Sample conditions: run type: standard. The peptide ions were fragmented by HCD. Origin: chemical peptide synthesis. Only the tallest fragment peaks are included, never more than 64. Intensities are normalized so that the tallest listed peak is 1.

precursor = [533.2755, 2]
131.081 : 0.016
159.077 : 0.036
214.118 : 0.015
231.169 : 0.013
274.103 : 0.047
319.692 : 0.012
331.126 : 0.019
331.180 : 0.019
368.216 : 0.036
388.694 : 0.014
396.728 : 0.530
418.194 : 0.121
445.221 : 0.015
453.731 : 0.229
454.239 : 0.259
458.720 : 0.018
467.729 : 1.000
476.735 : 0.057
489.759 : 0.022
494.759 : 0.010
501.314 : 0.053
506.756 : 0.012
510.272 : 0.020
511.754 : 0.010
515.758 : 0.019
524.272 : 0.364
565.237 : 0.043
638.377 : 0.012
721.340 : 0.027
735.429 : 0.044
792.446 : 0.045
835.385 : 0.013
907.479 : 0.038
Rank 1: SADGPHRNVL
Confidence: 0.99
Modifications: none
Precursor error: +0.1 ppm
Intensity explained: 87%
Cleavages seen: 9 of 9
Observed mass: 1064.536 Da
Order not shown by the fragments: none
Fragment ions: a2+ = 131.081; b2+ = 159.077; int(NV) = 214.118; y2+ = 231.169; b3+ = 274.103; y5++ = 319.692; b4+ = 331.126; y6++ = 368.216; y7++ = 396.728; b8++ = 418.194; y8++ = 454.239; b9-H2O++ = 458.720; b9++ = 467.729; y9++ = 489.759; y4+ = 501.314; parent-H2O++ = 524.272; b6+ = 565.237; y5+ = 638.377; b7+ = 721.340; y6+ = 735.429; y7+ = 792.446; b8+ = 835.385; y8+ = 907.479